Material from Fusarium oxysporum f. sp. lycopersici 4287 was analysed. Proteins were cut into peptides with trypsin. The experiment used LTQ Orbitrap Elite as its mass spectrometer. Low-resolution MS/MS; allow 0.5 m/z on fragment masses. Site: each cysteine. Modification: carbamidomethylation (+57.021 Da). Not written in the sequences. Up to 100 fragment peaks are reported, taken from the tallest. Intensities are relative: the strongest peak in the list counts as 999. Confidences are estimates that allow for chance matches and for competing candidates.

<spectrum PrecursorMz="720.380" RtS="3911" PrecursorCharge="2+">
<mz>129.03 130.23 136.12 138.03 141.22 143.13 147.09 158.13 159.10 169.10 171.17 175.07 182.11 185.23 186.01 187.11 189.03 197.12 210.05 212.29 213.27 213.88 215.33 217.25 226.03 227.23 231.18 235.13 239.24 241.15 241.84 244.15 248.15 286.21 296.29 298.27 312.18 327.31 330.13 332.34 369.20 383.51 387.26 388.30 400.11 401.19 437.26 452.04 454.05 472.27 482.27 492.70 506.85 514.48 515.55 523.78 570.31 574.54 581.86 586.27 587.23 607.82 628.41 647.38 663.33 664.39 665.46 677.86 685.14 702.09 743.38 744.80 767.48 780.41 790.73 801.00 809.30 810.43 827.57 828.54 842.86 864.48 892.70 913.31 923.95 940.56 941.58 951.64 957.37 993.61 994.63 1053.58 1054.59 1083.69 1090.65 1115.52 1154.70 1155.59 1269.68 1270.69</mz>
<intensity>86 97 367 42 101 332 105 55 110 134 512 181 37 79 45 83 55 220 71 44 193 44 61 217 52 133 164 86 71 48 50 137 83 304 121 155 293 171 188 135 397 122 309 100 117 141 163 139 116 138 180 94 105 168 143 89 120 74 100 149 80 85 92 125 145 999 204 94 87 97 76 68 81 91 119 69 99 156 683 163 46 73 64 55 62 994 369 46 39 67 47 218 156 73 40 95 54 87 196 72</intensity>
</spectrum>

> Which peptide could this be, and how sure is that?
AVDTILYPAGTYR, probability 0.99

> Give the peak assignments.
[(175.07, "y1"), (664.39, "y6"), (827.57, "y7"), (940.56, "y8"), (1053.58, "y9"), (1154.70, "y10"), (1269.68, "y11"), (685.14, "y12 2+"), (171.17, "b2"), (286.21, "b3"), (387.26, "b4"), (158.13, "y1-NH3"), (647.38, "y6-NH3"), (810.43, "y7-NH3"), (369.20, "b4-H2O"), (482.27, "b5-H2O"), (143.13, "a2"), (472.27, "a5"), (136.12, "imm Y"), (388.30, "b4 isotope"), (665.46, "y6 isotope"), (828.54, "y7 isotope"), (941.58, "y8 isotope"), (1054.59, "y9 isotope"), (1270.69, "y11 isotope")]